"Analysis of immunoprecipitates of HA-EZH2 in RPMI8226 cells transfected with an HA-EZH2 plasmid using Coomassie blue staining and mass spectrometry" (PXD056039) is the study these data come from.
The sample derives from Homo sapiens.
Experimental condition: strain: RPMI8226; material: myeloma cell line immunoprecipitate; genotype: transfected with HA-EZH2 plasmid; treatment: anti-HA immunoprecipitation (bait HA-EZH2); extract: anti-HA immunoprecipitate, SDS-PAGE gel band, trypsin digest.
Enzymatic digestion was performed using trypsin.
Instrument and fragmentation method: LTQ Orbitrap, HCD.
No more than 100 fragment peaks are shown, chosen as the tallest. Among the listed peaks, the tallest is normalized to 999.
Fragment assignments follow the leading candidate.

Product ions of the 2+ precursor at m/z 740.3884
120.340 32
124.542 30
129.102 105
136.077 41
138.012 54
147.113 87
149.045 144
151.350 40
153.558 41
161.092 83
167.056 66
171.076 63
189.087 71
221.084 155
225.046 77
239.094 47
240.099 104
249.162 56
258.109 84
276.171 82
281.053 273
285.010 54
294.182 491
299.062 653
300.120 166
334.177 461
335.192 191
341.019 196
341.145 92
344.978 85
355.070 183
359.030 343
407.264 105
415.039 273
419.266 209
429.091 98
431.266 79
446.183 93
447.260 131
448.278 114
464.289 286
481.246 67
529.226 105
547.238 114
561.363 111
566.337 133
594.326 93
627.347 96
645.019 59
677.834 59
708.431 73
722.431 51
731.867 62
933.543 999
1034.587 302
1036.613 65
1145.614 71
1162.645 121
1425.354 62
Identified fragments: 129.102 is y1-H2O, 147.113 is y1, 161.092 is a2, 171.076 is b2-H2O, 189.087 is b2, 300.120 is b3-H2O, 335.192 is y3, 446.183 is b4, 448.278 is y4, 529.226 is b5-H2O, 547.238 is b5, 561.363 is y5, 708.431 is y6, 731.867 is precursor-NH3++, 933.543 is y8, 1034.587 is y9, 1145.614 is y10-NH3, 1162.645 is y10
First choice: TSEQTPQFLLSTK
How sure: 99%
Could also be: n/a
PTMs: none
Elemental formula: C65H106N16O23
Calculated monoisotopic mass: 1478.7617 Da
Precursor mass error: +0.4 ppm
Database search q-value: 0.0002
Protein: DNA helicase MCM8 (MCM8, Q9UJA3)
Position in protein: 48-60
Species: Homo sapiens
Residues the ladder does not order: T1-S2, P6-Q7, S11-T12